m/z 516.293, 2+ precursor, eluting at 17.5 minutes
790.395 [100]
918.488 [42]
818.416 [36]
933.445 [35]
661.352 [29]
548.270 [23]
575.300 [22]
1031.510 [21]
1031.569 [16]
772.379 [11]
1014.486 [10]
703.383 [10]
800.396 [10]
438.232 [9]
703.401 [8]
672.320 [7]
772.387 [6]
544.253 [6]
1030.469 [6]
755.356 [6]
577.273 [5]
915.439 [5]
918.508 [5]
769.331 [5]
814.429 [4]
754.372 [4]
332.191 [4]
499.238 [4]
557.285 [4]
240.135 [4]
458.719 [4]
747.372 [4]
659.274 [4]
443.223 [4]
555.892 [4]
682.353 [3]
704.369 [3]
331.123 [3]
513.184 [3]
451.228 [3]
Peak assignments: 332.19 (y3 +NAK) | 548.27 (y5 +SE) | 661.35 (y6 +L) | 790.40 (y7 +E) | 918.49 (y8 +K) | 814.43 (b7) | 443.22 (y4-H2O) | 772.39 (y7-H2O) | 1031.57 (p) | 331.12 (internal SEN)
Proposed sequence: IKELSENAK
Match confidence: 99%
Modified residues: none
Monoisotopic mass: 1030.5659 Da
Share of listed intensity explained: 47%
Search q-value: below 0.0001
Order not fixed by the main ion series: S5-E6, A8-K9

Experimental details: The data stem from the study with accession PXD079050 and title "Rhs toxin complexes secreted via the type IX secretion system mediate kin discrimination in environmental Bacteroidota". Taxon: Chryseobacterium nematophagum. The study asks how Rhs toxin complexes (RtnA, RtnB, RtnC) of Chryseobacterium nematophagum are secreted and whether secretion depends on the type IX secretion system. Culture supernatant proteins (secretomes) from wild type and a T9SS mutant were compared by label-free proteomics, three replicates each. Recorded for this sample: material: culture supernatant (secreted proteins); time: overnight culture; extract: TCA precipitation. enzyme=trypsin. The instrument in this experiment was timsTOF HT.